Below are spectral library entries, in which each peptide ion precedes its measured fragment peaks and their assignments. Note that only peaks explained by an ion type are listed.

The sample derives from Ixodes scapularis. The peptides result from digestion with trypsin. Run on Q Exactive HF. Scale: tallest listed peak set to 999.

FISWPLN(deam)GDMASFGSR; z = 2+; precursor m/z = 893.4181
120.081	517	imm. F
159.092	552	imm. W
173.056	54	internal N(deam)G
175.117	61	y1
183.150	104	internal PL-CO
201.124	89	internal IS
211.145	48	internal PL
229.119	49	internal LN(deam)
233.165	510	a2
261.159	323	b2
330.181	256	b3-H2O
348.191	94	b3
755.350	361	y7
927.403	721	y9
1042.422	999	y10
1155.515	97	y11
1252.568	160	y12
Match probability: 99%

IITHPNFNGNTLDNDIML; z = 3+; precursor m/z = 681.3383
104.053	999	imm. M
110.071	285	imm. H
120.081	117	imm. F
132.102	463	y1
199.181	400	a2
227.176	140	b2
263.143	483	y2
343.162	64	internal LDN
345.104	352	internal DND
458.187	195	internal LDND
465.283	198	b4
473.218	62	internal PNFN
596.299	96	b11-H2O++
605.304	57	y5
823.441	71	b7
937.486	97	b8
994.513	185	b9
1108.557	227	b10
1191.581	82	b11-H2O
Match probability: 99%